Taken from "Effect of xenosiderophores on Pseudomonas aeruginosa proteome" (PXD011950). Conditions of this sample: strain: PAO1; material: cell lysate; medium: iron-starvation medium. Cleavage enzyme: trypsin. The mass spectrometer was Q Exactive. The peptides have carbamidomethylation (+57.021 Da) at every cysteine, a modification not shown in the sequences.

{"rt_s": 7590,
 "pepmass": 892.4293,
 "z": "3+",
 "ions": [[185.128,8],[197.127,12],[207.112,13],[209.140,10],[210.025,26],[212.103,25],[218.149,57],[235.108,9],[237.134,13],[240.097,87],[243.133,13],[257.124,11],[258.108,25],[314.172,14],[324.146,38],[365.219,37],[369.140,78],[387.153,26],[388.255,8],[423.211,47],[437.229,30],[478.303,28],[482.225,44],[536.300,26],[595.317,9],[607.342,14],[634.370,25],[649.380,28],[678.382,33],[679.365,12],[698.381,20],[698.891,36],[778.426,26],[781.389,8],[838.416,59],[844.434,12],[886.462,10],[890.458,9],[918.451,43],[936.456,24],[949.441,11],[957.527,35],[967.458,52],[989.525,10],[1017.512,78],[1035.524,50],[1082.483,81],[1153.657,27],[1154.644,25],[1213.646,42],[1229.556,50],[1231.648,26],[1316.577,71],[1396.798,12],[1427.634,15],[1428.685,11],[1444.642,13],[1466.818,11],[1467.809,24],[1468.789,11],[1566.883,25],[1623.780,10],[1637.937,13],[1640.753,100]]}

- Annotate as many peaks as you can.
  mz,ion
218.149,y2+ +AK
365.219,y3+ +F
478.303,y4+ +L
607.342,y5+ +E
678.382,y6+ +A
838.416,y7+ +C
967.458,y8+ +E
1082.483,y9+ +D
1229.556,y10+ +F
1316.577,y11+ +S
1444.642,y12+ +Q
1640.753,y14+ +PV
258.108,b2+ +EQ
387.153,b3+ +E
936.456,b7+
1035.524,b8+ +V
1231.648,b10+ +PV
949.441,y8-H2O+
1427.634,y12-NH3+
240.097,b2-H2O+
369.140,b3-H2O+
482.225,b4-H2O+
595.317,b5-H2O+
781.389,b6-H2O+
918.451,b7-H2O+
1017.512,b8-H2O+
1213.646,b10-H2O+
197.127,int VP
207.112,int SF-CO
209.140,int HV-CO
235.108,int SF
237.134,int HV
243.133,int EL
314.172,int AEL
324.146,int WH
423.211,int WHV
437.229,int LWH
536.300,int LWHV

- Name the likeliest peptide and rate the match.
  EQELLWHVPVQSFDECAELFAK
Probability: 0.99
Could also be: nothing close